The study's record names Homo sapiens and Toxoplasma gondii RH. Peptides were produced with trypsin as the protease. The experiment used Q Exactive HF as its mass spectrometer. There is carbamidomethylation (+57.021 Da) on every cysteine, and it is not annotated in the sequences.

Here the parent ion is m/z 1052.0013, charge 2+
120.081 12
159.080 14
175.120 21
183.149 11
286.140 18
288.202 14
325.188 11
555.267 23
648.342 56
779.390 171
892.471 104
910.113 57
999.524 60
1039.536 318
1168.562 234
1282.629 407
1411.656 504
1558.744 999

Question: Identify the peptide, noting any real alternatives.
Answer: {"ASTDGLFENEFIMSCLLR": "high, 99%"}

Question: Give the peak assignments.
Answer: 120.081 = Imm-F | 175.120 = y1+ | 286.140 = internal DGL | 288.202 = y2+ | 648.342 = y5+ | 779.390 = y6+ | 892.471 = y7+ | 1039.536 = y8+ | 1168.562 = y9+ | 1282.629 = y10+ | 1411.656 = y11+ | 1558.744 = y12+

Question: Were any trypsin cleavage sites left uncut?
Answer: Zero.